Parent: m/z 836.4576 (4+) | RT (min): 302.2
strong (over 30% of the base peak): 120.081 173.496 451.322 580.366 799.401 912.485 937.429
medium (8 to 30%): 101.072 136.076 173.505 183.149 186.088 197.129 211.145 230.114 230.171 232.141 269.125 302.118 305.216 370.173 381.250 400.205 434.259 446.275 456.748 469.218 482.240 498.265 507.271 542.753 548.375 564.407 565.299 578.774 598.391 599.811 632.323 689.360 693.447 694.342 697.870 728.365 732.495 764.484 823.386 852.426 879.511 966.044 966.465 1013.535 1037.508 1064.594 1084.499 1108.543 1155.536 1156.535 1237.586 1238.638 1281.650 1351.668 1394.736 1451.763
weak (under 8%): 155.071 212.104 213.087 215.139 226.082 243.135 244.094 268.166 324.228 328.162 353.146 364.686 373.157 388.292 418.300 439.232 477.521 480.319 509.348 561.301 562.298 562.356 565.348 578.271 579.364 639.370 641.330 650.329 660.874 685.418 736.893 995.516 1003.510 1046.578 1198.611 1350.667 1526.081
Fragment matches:
451.322 y1
912.485 b5
799.401 b4
580.366 y2
728.365 b3
1281.650 b9-H2O
565.299 b2
693.447 y3
1013.535 b6
764.484 y4
879.511 y5
689.360 y11-NH3++
305.216 tag ion
966.044 y17++
136.076 Y immonium
1451.763 y12
434.259 b1
101.072 Q immonium
1394.736 y11
697.870 y11++
381.250 internal PIIG
1064.594 y7
480.319 internal PIIGV
562.356 y2-H2O
995.516 b6-H2O
1198.611 b8
1046.578 y7-H2O
324.228 internal IPI
Proposed peptides:
1) [TMTpro]-EMYALTQGTIPIIGVGGVSSGQDALEK[TMTpro]: near certain
PTMs: a TMTpro tag on the N-terminus and a TMTpro tag on K27; Mass error: -0.7 ppm; Matched intensity: 39%; From protein: Dihydroorotate dehydrogenase (quinone), mitochondrial (Dhodh, O35435); Protein positions: 318-344; Protein's organism: Mus musculus; Precursor neutral mass: 3341.801 Da; Stretches of unproven order: Q7-G8, T9-I10, P11-V15, G17-S20, G21-Q22
Probably co-isolated: [TMTpro]-EMEENFALEAANYQDTIGR (3+), giving y2 232.141, y4 446.275, y5 561.301, b3 694.342, b4 823.386, y7 852.426, b5 937.429, y8 966.465, y9 1037.508, b6 1084.499, y10 1108.543, b7 1155.536, y11 1237.586, y12 1350.667

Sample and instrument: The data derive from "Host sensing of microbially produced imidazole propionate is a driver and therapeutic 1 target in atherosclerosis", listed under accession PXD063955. In terms of species, the sample is from Mus musculus. Proteins were cut into peptides with trypsin. Acquisition: HCD on Orbitrap Fusion.